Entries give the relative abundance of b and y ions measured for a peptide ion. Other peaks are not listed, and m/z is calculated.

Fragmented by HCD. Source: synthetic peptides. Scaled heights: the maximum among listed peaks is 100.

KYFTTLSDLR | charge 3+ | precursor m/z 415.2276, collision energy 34
288.203[100] = y2
490.262[51] = y4
175.119[22] = y1
603.346[15] = y5
403.230[14] = y3
641.329[8] = b5
439.234[4] = b3
540.282[4] = b4
292.166[3] = b2
421.226[3] = b7++
245.635[2] = y4++
704.394[2] = y6
558.290[1] = y9++

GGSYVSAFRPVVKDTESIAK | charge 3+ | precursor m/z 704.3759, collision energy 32
824.457[100] = y15++
873.991[48] = y16++
780.941[14] = y14++
218.150[12] = y2
648.356[10] = y6
745.422[10] = y13++
147.113[9] = y1
365.146[9] = b4
202.082[8] = b3
955.523[8] = y17++
763.383[6] = y7
418.266[5] = y4
891.478[4] = y8
331.234[3] = y3
464.214[3] = b5
925.453[3] = b9
990.547[3] = y9
999.039[3] = y18++
1186.668[3] = y11
671.888[2] = y12++
593.838[1] = y11++
1220.642[1] = b12

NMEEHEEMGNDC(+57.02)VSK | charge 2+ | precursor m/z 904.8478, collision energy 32
234.145[100] = y2
653.264[83] = y11++
1168.461[62] = y10
1039.418[60] = y9
246.091[55] = b2
899.320[51] = b7
910.376[51] = y8
1305.520[51] = y11
779.335[45] = y7
641.235[34] = b5
770.277[34] = b6
493.244[30] = y4
375.133[28] = b3
1434.562[28] = y12
1316.452[26] = b11
782.306[23] = y13++
847.826[21] = y14++
147.113[17] = y1
608.271[15] = y5
717.785[15] = y12++
1030.360[15] = b8

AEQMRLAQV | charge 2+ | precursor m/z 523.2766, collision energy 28
800.408[100] = b7
845.466[93] = y7
201.087[67] = b2
928.467[53] = b8
717.408[45] = y6
729.371[44] = b6
118.086[36] = y1
464.737[23] = b8++
616.287[23] = b5
329.146[21] = b3
586.367[18] = y5
246.145[17] = y2
400.708[13] = b7++
365.189[11] = b6++
317.182[8] = y3

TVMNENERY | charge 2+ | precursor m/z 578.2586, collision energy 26
955.394[100] = y7
201.123[80] = b2
478.201[41] = y7++
824.353[41] = y6
581.268[15] = y4
710.310[15] = y5
332.164[6] = b3
338.182[6] = y2
467.225[4] = y3
527.735[4] = y8++
182.081[3] = y1
412.680[2] = y6++
446.207[2] = b4
487.722[2] = b8++
575.249[2] = b5
1054.462[2] = y8

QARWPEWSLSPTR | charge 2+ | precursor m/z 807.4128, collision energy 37
175.119[100] = y1
1072.542[78] = y9
356.204[60] = b3
1258.621[35] = y10
768.379[31] = b6
846.447[27] = y7
660.367[22] = y6
373.219[18] = y3
743.383[18] = y12++
1241.606[16] = b10
975.489[15] = y8
460.251[12] = y4

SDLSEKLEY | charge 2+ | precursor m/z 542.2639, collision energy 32
182.081[100] = y1
768.377[98] = y6
203.066[84] = b2
552.303[33] = y4
681.345[31] = y5
881.461[30] = y7
902.447[30] = b8
773.404[28] = b7
316.150[21] = b3
403.182[10] = b4
532.225[10] = b5
660.320[7] = b6
424.208[5] = y3
996.488[5] = y8
311.124[3] = y2

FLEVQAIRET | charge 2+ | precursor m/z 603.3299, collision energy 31
945.500[100] = y8
717.389[68] = y6
816.457[59] = y7
261.160[41] = b2
589.330[38] = y5
390.202[32] = b3
405.209[18] = y3
518.293[17] = y4
1058.584[10] = y9
120.066[8] = y1
489.271[4] = b4
688.366[4] = b6

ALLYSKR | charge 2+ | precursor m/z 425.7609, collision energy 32
666.393[100] = y5
553.309[96] = y4
390.246[39] = y3
185.128[35] = b2
175.119[33] = y1
333.700[18] = y5++
277.158[7] = y4++
298.213[5] = b3
779.477[5] = y6
303.214[4] = y2

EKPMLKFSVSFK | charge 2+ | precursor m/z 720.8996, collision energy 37
147.113[100] = y1
714.382[76] = y6
955.561[62] = y8
842.477[49] = y7
1183.654[47] = y10
294.181[45] = y2
258.145[44] = b2
381.213[38] = y3
567.314[35] = y5
592.331[34] = y10++
1086.602[30] = y9
480.282[19] = y4
599.322[16] = b5
478.284[8] = y8++